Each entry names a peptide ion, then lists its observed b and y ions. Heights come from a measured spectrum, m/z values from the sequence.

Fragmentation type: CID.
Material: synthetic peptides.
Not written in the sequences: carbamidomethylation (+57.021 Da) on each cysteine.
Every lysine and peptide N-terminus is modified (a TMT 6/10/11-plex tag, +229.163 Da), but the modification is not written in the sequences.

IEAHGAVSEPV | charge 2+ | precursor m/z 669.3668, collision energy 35
215.14|16% (y2)
369.21|12% (b5^2)
404.73|32% (b6^2)
431.21|1% (y4)
454.26|50% (b7^2)
472.30|4% (b2)
498.24|11% (y10^2)
530.28|1% (y5)
543.33|4% (b3)
562.30|100% (b9^2)
610.83|17% (b10^2)
680.39|10% (b4)
737.41|3% (b5)
795.40|2% (y8)
808.45|9% (b6)
866.44|1% (y9)
907.52|19% (b7)
994.55|4% (b8)
995.48|2% (y10)
1123.59|44% (b9)

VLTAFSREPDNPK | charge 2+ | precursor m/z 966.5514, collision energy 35
329.24|7% (b1)
376.28|27% (y1)
442.32|6% (b2)
473.33|22% (y2)
543.37|7% (b3)
567.33|1% (b8^2)
586.32|4% (y8^2)
587.37|47% (y3)
614.41|7% (b4)
615.86|2% (b9^2)
673.37|17% (b10^2)
695.37|9% (y10^2)
702.40|2% (y4)
730.39|6% (b11^2)
745.89|2% (y11^2)
761.48|7% (b5)
778.92|4% (b12^2)
799.45|19% (y5)
802.44|4% (y12^2)
848.51|5% (b6)
928.49|6% (y6)
1004.61|8% (b7)
1084.59|3% (y7)
1133.65|17% (b8)
1171.63|6% (y8)
1318.70|6% (y9)
1345.73|100% (b10)
1389.73|10% (y10)
1459.77|15% (b11)
1490.78|6% (y11)
1556.83|2% (b12)
1603.86|8% (y12)

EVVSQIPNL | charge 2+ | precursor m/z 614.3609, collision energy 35
246.14|1% (y2)
343.20|65% (y3)
456.28|6% (y4)
557.35|11% (b3)
671.37|2% (y6)
772.44|5% (b5)
885.52|100% (b6)

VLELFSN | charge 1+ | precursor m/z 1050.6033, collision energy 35
329.24|23% (b1)
367.16|2% (y3)
442.32|27% (b2)
480.25|2% (y4)
571.37|100% (b3)
609.29|8% (y5)
684.45|95% (b4)
722.37|2% (y6)
831.52|50% (b5)
918.55|32% (b6)